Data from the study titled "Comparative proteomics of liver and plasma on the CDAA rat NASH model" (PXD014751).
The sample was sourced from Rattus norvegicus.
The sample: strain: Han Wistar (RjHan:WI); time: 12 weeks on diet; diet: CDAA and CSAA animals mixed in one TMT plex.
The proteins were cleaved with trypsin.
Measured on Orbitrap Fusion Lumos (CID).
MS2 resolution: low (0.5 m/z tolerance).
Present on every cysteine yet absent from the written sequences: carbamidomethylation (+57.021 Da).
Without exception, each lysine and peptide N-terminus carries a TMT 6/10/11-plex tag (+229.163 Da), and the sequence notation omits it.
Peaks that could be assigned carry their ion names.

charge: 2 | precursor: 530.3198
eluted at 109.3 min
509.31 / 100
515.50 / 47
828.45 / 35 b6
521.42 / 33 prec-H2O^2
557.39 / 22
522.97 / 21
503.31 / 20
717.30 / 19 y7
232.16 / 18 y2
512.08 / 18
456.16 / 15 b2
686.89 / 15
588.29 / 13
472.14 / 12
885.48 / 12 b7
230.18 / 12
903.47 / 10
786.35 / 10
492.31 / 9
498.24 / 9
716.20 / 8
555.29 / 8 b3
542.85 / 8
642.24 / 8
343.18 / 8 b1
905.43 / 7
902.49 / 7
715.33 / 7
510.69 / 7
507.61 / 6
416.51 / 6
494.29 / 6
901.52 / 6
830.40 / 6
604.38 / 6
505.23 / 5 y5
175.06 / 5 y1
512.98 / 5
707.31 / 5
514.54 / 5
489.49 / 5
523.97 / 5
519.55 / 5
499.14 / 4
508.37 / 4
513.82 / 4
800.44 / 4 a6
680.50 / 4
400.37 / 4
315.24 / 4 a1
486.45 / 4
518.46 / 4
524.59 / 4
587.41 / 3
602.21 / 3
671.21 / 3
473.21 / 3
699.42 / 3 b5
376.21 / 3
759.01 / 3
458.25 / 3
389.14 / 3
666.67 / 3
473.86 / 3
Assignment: LLVSGEGR, probability 99%
Modified residues: only the fixed ones
Molecular formula: C43[13C]4H83N12[15N]O14
Error: -3.4 ppm
Matched intensity: 25%
Protein: Alanine aminotransferase 1 (Gpt, P25409)
Protein's organism: Rattus norvegicus